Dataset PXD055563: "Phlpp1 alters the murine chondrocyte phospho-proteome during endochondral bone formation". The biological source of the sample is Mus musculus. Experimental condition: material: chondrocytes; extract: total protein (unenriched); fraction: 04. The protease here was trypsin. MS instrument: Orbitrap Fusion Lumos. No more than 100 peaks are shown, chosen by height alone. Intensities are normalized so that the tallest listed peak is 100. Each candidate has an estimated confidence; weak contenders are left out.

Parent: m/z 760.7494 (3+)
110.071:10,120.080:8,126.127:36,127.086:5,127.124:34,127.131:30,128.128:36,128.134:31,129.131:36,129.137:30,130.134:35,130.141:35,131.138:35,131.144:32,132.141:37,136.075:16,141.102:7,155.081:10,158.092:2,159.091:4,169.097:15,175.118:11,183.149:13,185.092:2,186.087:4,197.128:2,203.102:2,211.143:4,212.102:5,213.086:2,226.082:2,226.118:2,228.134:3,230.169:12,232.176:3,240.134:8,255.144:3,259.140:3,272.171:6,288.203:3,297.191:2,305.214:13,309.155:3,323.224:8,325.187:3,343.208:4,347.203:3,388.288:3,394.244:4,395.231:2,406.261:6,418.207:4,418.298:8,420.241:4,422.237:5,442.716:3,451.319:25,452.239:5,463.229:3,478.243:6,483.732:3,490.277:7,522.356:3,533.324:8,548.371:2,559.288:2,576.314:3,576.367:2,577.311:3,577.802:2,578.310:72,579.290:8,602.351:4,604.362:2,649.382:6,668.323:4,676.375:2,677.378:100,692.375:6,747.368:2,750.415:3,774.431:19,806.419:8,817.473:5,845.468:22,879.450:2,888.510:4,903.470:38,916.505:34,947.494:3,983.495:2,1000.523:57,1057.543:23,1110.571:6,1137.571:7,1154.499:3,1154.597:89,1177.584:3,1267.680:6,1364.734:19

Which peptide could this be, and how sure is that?
(tmtpro)-TGDVPAAPLPGPPNITMATR
Confidence: 99%

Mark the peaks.
175.118 y1 +R; 347.203 y3 +AT; 478.243 y4 +M; 579.290 y5 +T; 692.375 y6 +I; 806.419 y7 +N; 903.470 y8 +P; 452.239 y8^2; 1000.523 y9 +P; 1057.543 y10 +G; 1154.597 y11 +P; 577.802 y11^2; 1267.680 y12 +L; 1364.734 y13 +P; 406.261 b1 +(tmtpro)-T; 578.310 b3 +GD; 677.378 b4 +V; 774.431 b5 +P; 845.468 b6 +A; 916.505 b7 +A; 158.092 y1-17; 259.140 y2-17; 983.495 y9-17; 1137.571 y11-17; 649.382 a4; 817.473 a6; 888.510 a7; 127.086 internal PG-28; 141.102 internal PA-28; 155.081 internal PG; 169.097 internal PA; 183.149 internal PL-28; 197.128 internal VP; 211.143 internal PL; 212.102 internal PN; 228.134 internal NI; 240.134 internal PAA; 309.155 internal PPN; 325.187 internal PNI; 422.237 internal PPNI; 463.229 internal PGPPN; 576.314 internal PGPPNI; 305.214 whole tag; 126.127 reporter; 127.124 reporter; 127.131 reporter; 128.128 reporter; 128.134 reporter; 129.131 reporter; 129.137 reporter; 130.134 reporter; 130.141 reporter; 131.138 reporter; 131.144 reporter; 132.141 reporter